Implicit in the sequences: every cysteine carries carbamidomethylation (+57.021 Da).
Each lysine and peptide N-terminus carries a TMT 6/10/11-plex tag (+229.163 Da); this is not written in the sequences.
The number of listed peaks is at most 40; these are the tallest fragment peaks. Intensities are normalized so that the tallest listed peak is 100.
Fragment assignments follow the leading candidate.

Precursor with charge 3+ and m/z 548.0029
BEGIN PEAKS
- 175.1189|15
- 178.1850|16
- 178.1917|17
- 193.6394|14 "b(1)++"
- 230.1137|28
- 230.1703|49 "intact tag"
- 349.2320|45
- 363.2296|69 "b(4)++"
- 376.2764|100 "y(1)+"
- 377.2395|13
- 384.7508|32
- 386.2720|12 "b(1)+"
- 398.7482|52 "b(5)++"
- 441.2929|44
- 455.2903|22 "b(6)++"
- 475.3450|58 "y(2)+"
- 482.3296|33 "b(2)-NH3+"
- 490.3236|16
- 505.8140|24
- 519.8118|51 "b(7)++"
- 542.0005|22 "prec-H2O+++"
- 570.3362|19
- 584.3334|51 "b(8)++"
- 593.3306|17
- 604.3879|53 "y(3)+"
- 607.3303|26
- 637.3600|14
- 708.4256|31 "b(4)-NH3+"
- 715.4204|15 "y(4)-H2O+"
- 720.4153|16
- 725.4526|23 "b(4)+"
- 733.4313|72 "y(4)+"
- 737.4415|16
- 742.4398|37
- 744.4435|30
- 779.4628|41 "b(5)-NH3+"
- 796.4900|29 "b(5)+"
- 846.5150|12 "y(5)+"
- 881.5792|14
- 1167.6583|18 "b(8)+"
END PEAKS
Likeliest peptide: RLPEAIEEVK [99%]
Error: +0.1 ppm; Cleavages seen: 7 of 9; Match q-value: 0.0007; Source protein: Glyoxylate reductase/hydroxypyruvate reductase (GRHPR, Q9UBQ7); Residues: 125-134; Order taken from the database: L2-E4

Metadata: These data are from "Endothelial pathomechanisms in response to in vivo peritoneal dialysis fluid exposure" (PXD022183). Species of origin: Homo sapiens. Digestion of the proteins employed trypsin. MS2 spectra: HCD, acquired on Q Exactive.